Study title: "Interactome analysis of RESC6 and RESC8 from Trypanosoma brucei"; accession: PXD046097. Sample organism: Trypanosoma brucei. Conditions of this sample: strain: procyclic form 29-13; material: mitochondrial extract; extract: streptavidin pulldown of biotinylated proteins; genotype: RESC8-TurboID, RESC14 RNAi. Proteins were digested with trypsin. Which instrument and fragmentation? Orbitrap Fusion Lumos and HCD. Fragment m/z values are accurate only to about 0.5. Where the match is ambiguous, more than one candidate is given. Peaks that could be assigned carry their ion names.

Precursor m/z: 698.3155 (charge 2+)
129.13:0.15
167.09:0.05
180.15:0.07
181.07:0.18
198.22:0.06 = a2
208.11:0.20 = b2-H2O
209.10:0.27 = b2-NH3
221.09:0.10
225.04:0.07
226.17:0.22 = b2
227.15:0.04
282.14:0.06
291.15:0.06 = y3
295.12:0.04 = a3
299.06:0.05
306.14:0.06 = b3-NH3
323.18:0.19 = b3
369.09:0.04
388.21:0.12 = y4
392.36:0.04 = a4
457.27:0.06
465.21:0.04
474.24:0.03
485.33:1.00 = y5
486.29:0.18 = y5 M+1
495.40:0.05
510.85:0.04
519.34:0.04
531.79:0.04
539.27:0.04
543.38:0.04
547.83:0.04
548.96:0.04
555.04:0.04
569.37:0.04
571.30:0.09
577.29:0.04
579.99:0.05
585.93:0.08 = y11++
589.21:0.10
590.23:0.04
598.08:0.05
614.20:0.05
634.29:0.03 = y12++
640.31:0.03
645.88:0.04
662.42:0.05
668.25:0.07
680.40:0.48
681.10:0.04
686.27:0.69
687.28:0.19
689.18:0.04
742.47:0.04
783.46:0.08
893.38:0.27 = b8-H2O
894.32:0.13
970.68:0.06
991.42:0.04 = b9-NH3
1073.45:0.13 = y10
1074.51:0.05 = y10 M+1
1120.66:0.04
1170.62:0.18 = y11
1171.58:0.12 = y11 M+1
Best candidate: QPPPSC[Carbamidomethyl]EDPPKSG (prob. 99%)
Modifications: carbamidomethylation on C6 | Elemental formula: C58H90N16O22S | Calculated monoisotopic mass: 1394.6136 Da | Precursor error: +2.0 ppm